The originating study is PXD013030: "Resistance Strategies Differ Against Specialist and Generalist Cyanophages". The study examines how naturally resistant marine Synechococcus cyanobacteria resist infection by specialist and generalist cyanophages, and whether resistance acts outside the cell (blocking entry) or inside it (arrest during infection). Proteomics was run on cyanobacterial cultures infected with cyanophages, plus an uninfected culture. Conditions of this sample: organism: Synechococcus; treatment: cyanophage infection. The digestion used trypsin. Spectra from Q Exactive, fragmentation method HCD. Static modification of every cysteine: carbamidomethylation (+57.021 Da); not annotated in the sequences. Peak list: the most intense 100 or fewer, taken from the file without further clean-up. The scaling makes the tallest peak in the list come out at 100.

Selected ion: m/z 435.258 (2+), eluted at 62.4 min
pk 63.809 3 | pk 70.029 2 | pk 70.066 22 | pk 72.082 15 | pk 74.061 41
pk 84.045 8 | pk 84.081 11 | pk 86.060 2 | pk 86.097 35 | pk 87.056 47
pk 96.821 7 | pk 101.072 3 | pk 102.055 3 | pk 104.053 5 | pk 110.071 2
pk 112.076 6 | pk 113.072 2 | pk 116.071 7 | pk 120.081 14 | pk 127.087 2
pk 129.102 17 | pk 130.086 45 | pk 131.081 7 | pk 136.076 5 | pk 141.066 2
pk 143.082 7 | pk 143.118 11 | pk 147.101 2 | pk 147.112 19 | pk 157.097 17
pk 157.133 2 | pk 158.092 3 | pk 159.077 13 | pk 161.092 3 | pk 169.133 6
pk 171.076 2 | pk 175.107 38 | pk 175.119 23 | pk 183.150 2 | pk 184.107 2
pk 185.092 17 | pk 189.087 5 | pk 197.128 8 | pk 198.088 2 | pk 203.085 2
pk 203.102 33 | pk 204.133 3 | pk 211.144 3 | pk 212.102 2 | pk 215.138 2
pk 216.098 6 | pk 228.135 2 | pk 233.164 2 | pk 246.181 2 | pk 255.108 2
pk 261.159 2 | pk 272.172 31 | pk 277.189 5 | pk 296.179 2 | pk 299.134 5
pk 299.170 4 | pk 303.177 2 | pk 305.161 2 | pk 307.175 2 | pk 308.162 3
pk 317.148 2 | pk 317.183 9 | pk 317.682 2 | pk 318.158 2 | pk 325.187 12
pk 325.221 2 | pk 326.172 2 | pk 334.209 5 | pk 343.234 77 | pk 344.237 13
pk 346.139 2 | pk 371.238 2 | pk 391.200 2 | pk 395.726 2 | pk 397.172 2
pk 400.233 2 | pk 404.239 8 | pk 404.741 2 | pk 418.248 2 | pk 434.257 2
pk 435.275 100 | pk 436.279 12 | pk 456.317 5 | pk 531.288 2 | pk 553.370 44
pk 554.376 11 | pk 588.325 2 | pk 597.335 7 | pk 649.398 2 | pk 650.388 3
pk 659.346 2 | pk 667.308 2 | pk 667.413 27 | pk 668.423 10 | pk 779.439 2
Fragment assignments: imm. P = 70.066 | imm. V = 72.082 | a_1 = 74.061 | imm. K-17 = 84.081 | imm. L/I = 86.097 | imm. N = 87.056 | y_1-18 = 129.102 | y_1-17 = 130.086 | y_1 = 147.112 | PV-28 internal = 169.133 | a_2 = 175.107 | PI-28 internal = 183.150 | NP-28 internal = 184.107 | b_2-18 = 185.092 | PV internal = 197.128 | TN-18 internal = 198.088 | b_2 = 203.102 | PI internal = 211.144 | NP internal = 212.102 | TN internal = 216.098 | y_2 = 246.181 | y_5^2 = 277.189 | b_3-18 = 299.134 | b_3 = 317.148 | NPI internal = 325.187 | y_3-18 = 325.221 | y_6^2 = 334.209 | y_3 = 343.234 | y_3 isotope = 344.237 | b_4-17 = 397.172 | y_4 = 456.317 | y_5 = 553.370 | y_5 isotope = 554.376 | y_6-17 = 650.388 | y_6 = 667.413 | y_6 isotope = 668.423
Top hit: TTNPIPVK
Match probability: 0.99
Close rivals: none
Modifications: none
Calculated mass: 868.5018 Da
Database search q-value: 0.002
Observed mass: 868.501 Da
Peptide ends: one end was not made by the enzyme
Stretches of unproven order: none